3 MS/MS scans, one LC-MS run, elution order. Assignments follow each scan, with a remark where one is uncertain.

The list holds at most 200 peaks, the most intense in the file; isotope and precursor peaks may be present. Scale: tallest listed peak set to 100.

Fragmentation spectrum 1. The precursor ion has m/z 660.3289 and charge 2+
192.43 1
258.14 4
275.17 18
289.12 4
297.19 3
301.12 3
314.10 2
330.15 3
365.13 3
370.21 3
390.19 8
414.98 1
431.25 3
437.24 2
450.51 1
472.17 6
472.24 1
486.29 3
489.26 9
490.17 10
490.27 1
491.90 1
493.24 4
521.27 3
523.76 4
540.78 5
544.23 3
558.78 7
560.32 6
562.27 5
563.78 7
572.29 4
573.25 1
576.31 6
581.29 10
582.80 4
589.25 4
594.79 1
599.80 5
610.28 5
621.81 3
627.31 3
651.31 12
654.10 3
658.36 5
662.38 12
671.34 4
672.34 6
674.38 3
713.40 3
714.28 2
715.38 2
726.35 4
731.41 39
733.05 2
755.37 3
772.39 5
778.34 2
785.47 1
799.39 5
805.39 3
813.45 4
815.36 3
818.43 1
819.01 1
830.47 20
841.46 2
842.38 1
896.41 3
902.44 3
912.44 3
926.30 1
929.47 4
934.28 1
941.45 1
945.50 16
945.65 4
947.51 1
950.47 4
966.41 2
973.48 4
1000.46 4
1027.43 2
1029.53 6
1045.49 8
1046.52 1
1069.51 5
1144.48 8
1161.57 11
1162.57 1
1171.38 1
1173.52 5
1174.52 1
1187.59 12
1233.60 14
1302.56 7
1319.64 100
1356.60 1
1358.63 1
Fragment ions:
- 275.17: y2 +QK
- 489.26: y4 +VD
- 674.38: y5 +K[+57.0215]
- 731.41: y6 +G
- 830.47: y7 +V
- 945.50: y8 +D
- 1161.57: y10 +DT
- 581.29: y10^2
- 490.17: b5
- 589.25: b6 +V
- 1045.49: b10
- 1173.52: b11 +Q
- 258.14: y2-NH3
- 472.24: y4-NH3
- 713.40: y6-H2O
- 813.45: y7-NH3
- 1029.53: y9-NH3
- 572.29: y10-H2O^2
- 472.17: b5-H2O
- 912.44: b9-H2O
- 651.31: precursor-H2O^2
- 1319.64: precursor
- 490.27: y4 isotope
- 1162.57: y10 isotope
- 1174.52: b11 isotope
Peptide candidates: {"SADTDVGK[+57.0215]VDQK": "75%"}
Observed mass: 1318.643 Da

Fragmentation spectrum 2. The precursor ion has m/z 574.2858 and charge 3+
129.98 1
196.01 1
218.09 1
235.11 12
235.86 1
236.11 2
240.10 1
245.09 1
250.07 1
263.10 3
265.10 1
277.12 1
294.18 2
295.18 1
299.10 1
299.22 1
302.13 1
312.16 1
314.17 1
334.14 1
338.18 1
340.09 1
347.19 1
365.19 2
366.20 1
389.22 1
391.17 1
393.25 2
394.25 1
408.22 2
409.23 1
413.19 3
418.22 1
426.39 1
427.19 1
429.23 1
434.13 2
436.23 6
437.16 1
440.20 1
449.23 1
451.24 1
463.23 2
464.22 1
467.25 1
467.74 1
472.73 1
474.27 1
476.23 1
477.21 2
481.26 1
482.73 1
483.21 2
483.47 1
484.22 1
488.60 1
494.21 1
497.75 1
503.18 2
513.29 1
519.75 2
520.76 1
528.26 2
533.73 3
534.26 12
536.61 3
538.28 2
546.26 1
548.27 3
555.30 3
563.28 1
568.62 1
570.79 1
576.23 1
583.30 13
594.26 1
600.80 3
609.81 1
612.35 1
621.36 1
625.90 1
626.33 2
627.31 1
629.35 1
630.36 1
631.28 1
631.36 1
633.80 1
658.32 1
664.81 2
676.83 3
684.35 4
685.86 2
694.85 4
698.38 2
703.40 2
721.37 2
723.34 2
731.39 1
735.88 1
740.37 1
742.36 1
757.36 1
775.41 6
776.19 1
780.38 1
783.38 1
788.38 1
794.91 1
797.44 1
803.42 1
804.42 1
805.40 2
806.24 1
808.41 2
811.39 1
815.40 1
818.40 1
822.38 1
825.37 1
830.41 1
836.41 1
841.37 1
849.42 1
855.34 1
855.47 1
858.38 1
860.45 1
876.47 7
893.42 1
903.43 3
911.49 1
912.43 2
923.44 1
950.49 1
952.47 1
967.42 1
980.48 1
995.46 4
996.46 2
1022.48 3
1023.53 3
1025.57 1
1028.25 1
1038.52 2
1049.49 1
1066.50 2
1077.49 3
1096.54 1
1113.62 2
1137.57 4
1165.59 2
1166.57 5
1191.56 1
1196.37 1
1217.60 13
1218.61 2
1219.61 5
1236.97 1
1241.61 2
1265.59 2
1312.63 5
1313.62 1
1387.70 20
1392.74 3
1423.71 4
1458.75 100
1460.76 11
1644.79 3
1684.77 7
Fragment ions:
- 294.18: y2 +FK
- 393.25: y3 +V
- 775.41: y7
- 876.47: y8 +T
- 1023.53: y9 +F
- 1217.60: y10 +H[+57.0215]
- 1387.70: y12 +GI
- 1458.75: y13 +A
- 803.42: y14^2 +F
- 263.10: b2 +DF
- 334.14: b3 +A
- 391.17: b4 +G
- 1191.56: b11
- 664.81: b12^2 +H
- 513.29: y4-NH3
- 600.80: y10-NH3^2
- 721.37: y13-NH3^2
- 794.91: y14-NH3^2
- 245.09: b2-H2O
- 235.11: a2
- 568.62: precursor-NH3^3
- 338.18: internal THV
- 436.23: internal AGIH[+57.0215]
- 236.11: a2 isotope
- 295.18: y2 isotope
- 1218.61: y10 isotope
Peptide candidates: {"DFAGIH[+57.0215]FTGSTHVFK": "75%"}
Observed mass: 1719.836 Da

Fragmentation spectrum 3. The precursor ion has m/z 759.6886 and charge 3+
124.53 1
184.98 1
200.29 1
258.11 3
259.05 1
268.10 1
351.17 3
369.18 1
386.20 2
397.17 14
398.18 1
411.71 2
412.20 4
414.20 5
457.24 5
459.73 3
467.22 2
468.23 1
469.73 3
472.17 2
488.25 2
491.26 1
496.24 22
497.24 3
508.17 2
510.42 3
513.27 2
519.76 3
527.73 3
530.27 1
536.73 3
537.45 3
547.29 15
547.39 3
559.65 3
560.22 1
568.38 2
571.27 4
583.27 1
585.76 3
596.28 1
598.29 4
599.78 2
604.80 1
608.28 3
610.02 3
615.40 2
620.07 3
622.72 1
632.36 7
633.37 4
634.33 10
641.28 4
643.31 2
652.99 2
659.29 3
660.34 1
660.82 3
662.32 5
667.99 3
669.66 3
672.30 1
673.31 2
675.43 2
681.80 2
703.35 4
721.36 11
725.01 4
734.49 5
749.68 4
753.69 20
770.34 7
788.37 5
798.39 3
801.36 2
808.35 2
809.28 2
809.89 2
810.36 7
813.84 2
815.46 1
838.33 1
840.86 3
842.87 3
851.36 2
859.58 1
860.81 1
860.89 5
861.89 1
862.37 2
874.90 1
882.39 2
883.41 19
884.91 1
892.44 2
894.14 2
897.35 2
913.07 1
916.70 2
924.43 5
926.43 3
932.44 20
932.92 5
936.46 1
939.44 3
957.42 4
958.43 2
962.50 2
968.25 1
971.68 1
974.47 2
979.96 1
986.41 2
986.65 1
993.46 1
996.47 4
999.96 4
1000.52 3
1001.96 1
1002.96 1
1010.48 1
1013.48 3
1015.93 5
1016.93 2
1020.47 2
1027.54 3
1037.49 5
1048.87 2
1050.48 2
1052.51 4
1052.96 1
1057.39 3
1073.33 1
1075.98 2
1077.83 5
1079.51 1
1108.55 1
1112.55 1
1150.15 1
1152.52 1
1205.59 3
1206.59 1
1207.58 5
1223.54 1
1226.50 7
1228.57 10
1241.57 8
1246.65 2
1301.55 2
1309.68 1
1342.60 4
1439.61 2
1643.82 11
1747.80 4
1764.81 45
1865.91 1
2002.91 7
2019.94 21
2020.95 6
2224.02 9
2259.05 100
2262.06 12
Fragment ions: none
Peptide candidates: not identified
Observed mass: 2276.044 Da

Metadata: The sample analysed here came from Flavobacterium johnsoniae. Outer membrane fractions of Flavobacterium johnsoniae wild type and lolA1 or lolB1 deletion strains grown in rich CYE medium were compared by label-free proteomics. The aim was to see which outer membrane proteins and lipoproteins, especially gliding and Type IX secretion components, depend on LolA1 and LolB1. Digest: trypsin. Measurements were performed with timsTOF Pro as the instrument.